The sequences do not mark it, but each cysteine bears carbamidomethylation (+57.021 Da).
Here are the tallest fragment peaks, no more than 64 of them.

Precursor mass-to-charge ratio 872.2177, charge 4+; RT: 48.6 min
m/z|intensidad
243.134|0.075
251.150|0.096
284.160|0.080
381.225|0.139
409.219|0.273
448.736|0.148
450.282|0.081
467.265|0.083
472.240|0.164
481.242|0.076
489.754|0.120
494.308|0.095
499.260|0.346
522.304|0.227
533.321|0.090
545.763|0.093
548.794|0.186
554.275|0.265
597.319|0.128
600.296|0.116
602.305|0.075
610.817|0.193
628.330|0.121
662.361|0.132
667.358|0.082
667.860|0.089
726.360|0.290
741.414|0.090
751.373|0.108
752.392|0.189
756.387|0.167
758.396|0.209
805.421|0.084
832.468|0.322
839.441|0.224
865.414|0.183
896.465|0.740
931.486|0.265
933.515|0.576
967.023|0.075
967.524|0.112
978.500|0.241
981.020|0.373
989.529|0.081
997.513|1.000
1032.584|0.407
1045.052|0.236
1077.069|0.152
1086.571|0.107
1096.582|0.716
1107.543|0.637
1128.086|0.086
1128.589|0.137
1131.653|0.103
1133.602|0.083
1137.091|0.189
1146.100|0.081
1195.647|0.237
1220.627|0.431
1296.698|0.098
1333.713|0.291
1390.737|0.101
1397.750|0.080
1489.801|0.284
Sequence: GTLHLNDNLEILGVKEDVQTTVVTGIEM[Oxidation]FRK [0.99]
Calculated monoisotopic mass: 3484.8236 Da
Precursor error: +5.2 ppm
Cleavages seen: 22 of 30
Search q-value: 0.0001
Source protein: Elongation factor Tu (tuf, C7GG86)
Residues: 235-265
Taxon: Roseburia intestinalis
Precursor neutral mass: 3484.842 Da
Order not shown by the fragments: G1-H4, N6-D7, K15-D17, F29-K31
Assigned peaks:
y3 +FRK 450.282
y4 +M[Oxidation] 597.319
y5 +E 726.360
y6 +I 839.441
y7 +G 896.465
y7++ 448.736
y8 +T 997.513
y8++ 499.260
y9 +V 1096.582
y9++ 548.794
y10 +V 1195.647
y11 +T 1296.698
y12 +T 1397.750
y19++ 1077.069
y20++ +L 1133.602
b4 409.219
b5 +L 522.304
b7 +ND 751.373
b8 +N 865.414
b9 +L 978.500
b9++ 489.754
b10 +E 1107.543
b10++ 554.275
b11 +I 1220.627
b11++ 610.817
b12 +L 1333.713
b12++ 667.358
b13 +G 1390.737
b14 +V 1489.801
b17++ +KED 931.486
b18++ +V 981.020
b19++ +Q 1045.052
b21++ +TT 1146.100
y4-CH4SO 533.321
y5-CH4SO 662.361
y7-CH4SO 832.468
y8-CH4SO 933.515
y9-CH4SO 1032.584
y10-CH4SO 1131.653
b9-NH3++ 481.242
b10-NH3++ 545.763
b11-NH3++ 602.305
b20-H2O++ 1086.571
b21-H2O++ 1137.091
a4 381.225
a5 494.308
int(LE) 243.134
int(LH) 251.150
int(VKED) 472.240
b12++ 13C 667.860

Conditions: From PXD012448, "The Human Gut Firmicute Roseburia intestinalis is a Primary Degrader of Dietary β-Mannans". Source species: Roseburia intestinalis L1-82. Sample details: strain: L1-82; genome: PRJNA30005; medium: YCFA with 0.5% glucose; time: mid-exponential phase. Protease used: trypsin. Instrument: Q Exactive (fragmentation by HCD).